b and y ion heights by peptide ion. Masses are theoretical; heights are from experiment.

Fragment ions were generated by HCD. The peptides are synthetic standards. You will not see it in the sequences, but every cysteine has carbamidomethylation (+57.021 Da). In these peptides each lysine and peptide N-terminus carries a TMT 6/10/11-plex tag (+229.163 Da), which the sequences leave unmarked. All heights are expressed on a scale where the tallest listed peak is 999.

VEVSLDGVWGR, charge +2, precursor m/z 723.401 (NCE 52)
175.119 (Intensität 999)[y1] 232.140 (Intensität 240)[y2]
329.239 (Intensität 679)[b1] 418.220 (Intensität 150)[y3]
458.281 (Intensität 959)[b2] 557.350 (Intensität 290)[b3]
574.310 (Intensität 629)[y5] 644.382 (Intensität 320)[b4]
689.337 (Intensität 30)[y6] 872.493 (Intensität 180)[b6]
889.453 (Intensität 30)[y8] 929.514 (Intensität 90)[b7]

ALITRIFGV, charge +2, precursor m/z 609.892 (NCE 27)
175.108 (Intensität 210)[y2] 301.207 (Intensität 939)[b1]
322.176 (Intensität 480)[y3] 392.766 (Intensität 999)[b5^2]
414.291 (Intensität 619)[b2] 449.308 (Intensität 350)[b6^2]
522.842 (Intensität 999)[b7^2] 527.375 (Intensität 629)[b3]
551.353 (Intensität 609)[b8^2] 591.361 (Intensität 90)[y5]
628.423 (Intensität 190)[b4] 692.409 (Intensität 330)[y6]
805.493 (Intensität 310)[y7] 918.577 (Intensität 509)[y8]

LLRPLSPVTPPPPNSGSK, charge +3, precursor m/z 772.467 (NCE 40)
306.723 (Intensität 60)[b3^2] 343.254 (Intensität 270)[b1]
376.276 (Intensität 210)[y1] 409.732 (Intensität 280)[y6^2]
411.792 (Intensität 50)[b5^2] 455.308 (Intensität 170)[b6^2]
456.338 (Intensität 160)[b2] 458.258 (Intensität 879)[y7^2]
463.308 (Intensität 190)[y2] 503.834 (Intensität 150)[b7^2]
506.785 (Intensität 240)[y8^2] 520.329 (Intensität 280)[y3]
553.368 (Intensität 200)[b8^2] 555.311 (Intensität 100)[y9^2]
603.892 (Intensität 230)[b9^2] 607.361 (Intensität 390)[y4]
612.439 (Intensität 160)[b3] 652.419 (Intensität 150)[b10^2]
700.945 (Intensität 40)[b11^2] 721.404 (Intensität 340)[y5]
818.457 (Intensität 989)[y6] 822.576 (Intensität 30)[b5]
909.608 (Intensität 120)[b6] 915.510 (Intensität 999)[y7]
1006.661 (Intensität 50)[b7] 1012.562 (Intensität 290)[y8]
1105.729 (Intensität 110)[b8] 1109.615 (Intensität 50)[y9]
1206.777 (Intensität 160)[b9]

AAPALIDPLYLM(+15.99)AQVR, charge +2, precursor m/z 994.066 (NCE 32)
175.119 (Intensität 90)[y1] 301.207 (Intensität 380)[b1]
372.244 (Intensität 869)[b2] 402.246 (Intensität 20)[y3]
469.297 (Intensität 30)[b3] 473.283 (Intensität 30)[y4]
540.334 (Intensität 140)[b4] 620.318 (Intensität 10)[y5]
653.418 (Intensität 240)[b5] 733.403 (Intensität 20)[y6]
766.502 (Intensität 170)[b6] 808.447 (Intensität 30)[y14^2]
843.966 (Intensität 20)[y15^2] 881.529 (Intensität 999)[b7]
896.466 (Intensität 20)[y7] 1091.666 (Intensität 60)[b9]
1106.603 (Intensität 589)[y9] 1221.630 (Intensität 110)[y10]
1254.729 (Intensität 50)[b10] 1334.714 (Intensität 70)[y11]
1367.814 (Intensität 30)[b11] 1447.798 (Intensität 40)[y12]
1514.849 (Intensität 10)[b12] 1518.835 (Intensität 20)[y13]
1615.888 (Intensität 220)[y14] 1686.925 (Intensität 40)[y15]
1813.013 (Intensität 10)[b15]

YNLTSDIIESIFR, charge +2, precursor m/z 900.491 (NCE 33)
175.119 (Intensität 679)[y1] 322.187 (Intensität 100)[y2]
393.234 (Intensität 589)[b1] 507.276 (Intensität 699)[b2]
522.303 (Intensität 739)[y4] 620.361 (Intensität 490)[b3]
721.408 (Intensität 170)[b4] 764.430 (Intensität 110)[y6]
877.514 (Intensität 879)[y7] 923.467 (Intensität 999)[b6]
1036.551 (Intensität 529)[b7] 1079.573 (Intensität 140)[y9]
1149.635 (Intensität 190)[b8] 1180.621 (Intensität 320)[y10]
1278.678 (Intensität 120)[b9] 1365.710 (Intensität 140)[b10]
1407.748 (Intensität 280)[y12]

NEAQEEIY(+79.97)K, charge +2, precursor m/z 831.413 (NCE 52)
344.213 (Intensität 999)[b1] 376.276 (Intensität 260)[y1]
473.256 (Intensität 839)[b2] 544.293 (Intensität 350)[b3]
619.305 (Intensität 40)[y2] 672.351 (Intensität 210)[b4]
732.389 (Intensität 20)[y3] 801.394 (Intensität 110)[b5]
930.437 (Intensität 50)[b6]

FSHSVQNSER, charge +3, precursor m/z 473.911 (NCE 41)
175.119 (Intensität 869)[y1] 301.168 (Intensität 549)[b3^2]
344.684 (Intensität 210)[b4^2] 377.239 (Intensität 509)[b1]
391.194 (Intensität 110)[y3] 464.271 (Intensität 999)[b2]
505.237 (Intensität 260)[y4] 601.330 (Intensität 90)[b3]
633.295 (Intensität 330)[y5] 688.362 (Intensität 70)[b4]
732.363 (Intensität 200)[y6] 819.396 (Intensität 200)[y7]

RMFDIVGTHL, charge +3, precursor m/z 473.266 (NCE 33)
132.102 (Intensität 100)[y1] 193.639 (Intensität 30)[b1^2]
269.161 (Intensität 310)[y2] 332.694 (Intensität 10)[b3^2]
370.208 (Intensität 20)[y3] 390.207 (Intensität 999)[b4^2]
427.230 (Intensität 80)[y4] 446.749 (Intensität 200)[b5^2]
496.283 (Intensität 260)[b6^2] 524.794 (Intensität 689)[b7^2]
526.298 (Intensität 90)[y5] 575.318 (Intensität 939)[b8^2]
639.382 (Intensität 70)[y6] 643.847 (Intensität 70)[b9^2]
754.409 (Intensität 10)[y7] 779.407 (Intensität 40)[b4]
892.491 (Intensität 60)[b5] 991.560 (Intensität 30)[b6]
1048.581 (Intensität 70)[b7] 1149.629 (Intensität 40)[b8]